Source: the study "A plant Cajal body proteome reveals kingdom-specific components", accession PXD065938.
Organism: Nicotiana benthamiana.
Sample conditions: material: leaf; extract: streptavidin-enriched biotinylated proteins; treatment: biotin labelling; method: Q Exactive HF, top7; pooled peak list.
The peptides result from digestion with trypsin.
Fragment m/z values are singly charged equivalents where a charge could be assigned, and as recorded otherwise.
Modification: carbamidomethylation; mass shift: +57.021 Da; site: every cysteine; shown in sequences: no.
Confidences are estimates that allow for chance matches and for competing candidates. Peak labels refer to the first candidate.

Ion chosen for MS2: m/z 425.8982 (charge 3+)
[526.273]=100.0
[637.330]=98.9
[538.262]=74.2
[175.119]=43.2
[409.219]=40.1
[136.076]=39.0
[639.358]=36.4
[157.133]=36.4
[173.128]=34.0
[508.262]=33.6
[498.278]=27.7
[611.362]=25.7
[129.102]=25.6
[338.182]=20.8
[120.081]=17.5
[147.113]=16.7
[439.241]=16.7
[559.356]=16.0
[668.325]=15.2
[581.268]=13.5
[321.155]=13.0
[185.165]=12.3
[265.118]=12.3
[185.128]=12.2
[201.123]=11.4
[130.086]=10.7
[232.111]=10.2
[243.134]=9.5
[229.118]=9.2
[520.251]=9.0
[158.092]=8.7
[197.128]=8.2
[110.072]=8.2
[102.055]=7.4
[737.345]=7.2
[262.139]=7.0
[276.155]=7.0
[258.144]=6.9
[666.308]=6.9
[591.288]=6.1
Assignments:
175.119,y1 +R
338.182,y2 +Y
409.219,y3 +A
538.262,y4 +E
637.330,y5 +V
439.241,b4
526.273,b5 +S
639.358,b6 +I
158.092,y1-17
321.155,y2-17
520.251,y4-18
508.262,b5-18
498.278,a5
611.362,a6
173.128,internal SI-28
201.123,internal SI
229.118,internal VE
102.055,imm. E
136.076,imm. Y
Peptide: RPANSIVEAYR
Match probability: 0.99
Competing matches: -
Modified residues: none
Formula: C55H90N18O17
Calculated mass: 1274.6731 Da
Matched intensity: 71%
Bonds covered: 7 of 10
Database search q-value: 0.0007